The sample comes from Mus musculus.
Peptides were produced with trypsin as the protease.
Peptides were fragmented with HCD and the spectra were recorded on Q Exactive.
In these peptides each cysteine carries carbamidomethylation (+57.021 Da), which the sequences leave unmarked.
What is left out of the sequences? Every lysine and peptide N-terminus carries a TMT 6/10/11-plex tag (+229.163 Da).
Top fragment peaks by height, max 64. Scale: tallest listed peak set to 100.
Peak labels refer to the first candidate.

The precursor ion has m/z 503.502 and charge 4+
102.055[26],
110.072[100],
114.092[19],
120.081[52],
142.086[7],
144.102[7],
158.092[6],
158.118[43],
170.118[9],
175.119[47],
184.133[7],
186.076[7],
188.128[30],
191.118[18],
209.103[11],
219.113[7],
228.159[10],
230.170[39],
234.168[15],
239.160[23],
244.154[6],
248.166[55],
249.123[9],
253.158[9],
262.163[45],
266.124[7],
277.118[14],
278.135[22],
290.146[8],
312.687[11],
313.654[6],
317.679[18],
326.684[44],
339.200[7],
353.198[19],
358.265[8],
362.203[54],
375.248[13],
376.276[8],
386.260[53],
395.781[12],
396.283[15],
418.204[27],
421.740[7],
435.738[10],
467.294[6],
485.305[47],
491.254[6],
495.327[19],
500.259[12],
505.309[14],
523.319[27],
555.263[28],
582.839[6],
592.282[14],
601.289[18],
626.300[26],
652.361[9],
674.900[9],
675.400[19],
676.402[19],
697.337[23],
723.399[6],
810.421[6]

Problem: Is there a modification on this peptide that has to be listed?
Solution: No reportable modification.

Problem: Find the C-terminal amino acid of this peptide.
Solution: R, arginine.

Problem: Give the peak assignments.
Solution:
175.119 → y1 +R
290.146 → y2 +D
418.204 → y3 +Q
555.263 → y4 +H
278.135 → y4(2+)
626.300 → y5 +A
313.654 → y5(2+)
697.337 → y6 +A
810.421 → y7 +L
435.738 → b5(2+)
500.259 → b6(2+) +E
601.289 → b8(2+) +SD
158.092 → y1-17
491.254 → b6-18(2+)
592.282 → b8-18(2+)
191.118 → internal AF-28
209.103 → internal AH
219.113 → internal AF
249.123 → internal FE-28
266.124 → internal HQ
277.118 → internal FE
102.055 → Imm-E
110.072 → Imm-H
120.081 → Imm-F
230.170 → whole tag

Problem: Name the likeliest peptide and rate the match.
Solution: RHEAFESDLAAHQDR, probability 90%

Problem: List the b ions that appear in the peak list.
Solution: b5, b6 and b8.